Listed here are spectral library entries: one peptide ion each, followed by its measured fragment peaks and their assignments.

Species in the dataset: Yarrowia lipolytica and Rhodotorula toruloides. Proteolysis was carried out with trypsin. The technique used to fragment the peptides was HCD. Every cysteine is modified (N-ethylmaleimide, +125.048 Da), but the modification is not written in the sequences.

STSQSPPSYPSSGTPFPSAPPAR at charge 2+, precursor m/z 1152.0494
• m/z:152.07 | intensity:1
• m/z:152.09 | intensity:1
• m/z:175.12 | intensity:2 | ion:y1+
• m/z:178.31 | intensity:2
• m/z:216.10 | intensity:2 | ion:int(SQ)
• m/z:282.14 | intensity:2 | ion:int(SPP)
• m/z:299.17 | intensity:1
• m/z:303.13 | intensity:1 | ion:int(SQS)
• m/z:343.21 | intensity:1 | ion:y3+
• m/z:369.18 | intensity:1 | ion:int(SPPS)
• m/z:386.17 | intensity:1 | ion:b4-H2O+
• m/z:417.21 | intensity:1
• m/z:423.23 | intensity:1 | ion:y4-NH3+
• m/z:427.20 | intensity:2
• m/z:440.26 | intensity:18 | ion:y4+
• m/z:445.21 | intensity:4 | ion:int(PPSY)
• m/z:455.18 | intensity:2
• m/z:473.20 | intensity:2 | ion:b5-H2O+
• m/z:491.21 | intensity:4 | ion:b5+
• m/z:511.30 | intensity:1 | ion:y5+
• m/z:514.23 | intensity:2
• m/z:532.24 | intensity:1 | ion:int(PSYPS)
• m/z:588.26 | intensity:1 | ion:b6+
• m/z:695.38 | intensity:10 | ion:y7+
• m/z:754.34 | intensity:1 | ion:b8-H2O+
• m/z:772.35 | intensity:2 | ion:b8+
• m/z:858.42 | intensity:2 | ion:y17++
• m/z:874.39 | intensity:1
• m/z:897.94 | intensity:4 | ion:y18-H2O++
• m/z:899.38 | intensity:3
• m/z:906.95 | intensity:100 | ion:y18++
• m/z:917.40 | intensity:8 | ion:b9-H2O+
• m/z:929.44 | intensity:1
• m/z:935.41 | intensity:9 | ion:b9+
• m/z:939.50 | intensity:14 | ion:y9+
• m/z:950.46 | intensity:7 | ion:y19++
• m/z:1040.56 | intensity:1 | ion:y10+
• m/z:1097.57 | intensity:5 | ion:y11+
• m/z:1118.49 | intensity:1
• m/z:1143.03 | intensity:2
• m/z:1184.61 | intensity:2 | ion:y12+
• m/z:1271.64 | intensity:2 | ion:y13+
• m/z:1350.67 | intensity:2 | ion:y14-H2O+
• m/z:1364.59 | intensity:2 | ion:b14+
• m/z:1368.29 | intensity:1
• m/z:1368.69 | intensity:52 | ion:y14+
• m/z:1373.64 | intensity:2
• m/z:1531.75 | intensity:5 | ion:y15+
• m/z:1608.71 | intensity:1 | ion:b16+
• m/z:1618.80 | intensity:2 | ion:y16+
• m/z:1715.84 | intensity:8 | ion:y17+
• m/z:1812.89 | intensity:12 | ion:y18+
• m/z:1813.85 | intensity:1
• m/z:1899.92 | intensity:1 | ion:y19+
Confidence: very strong, 99%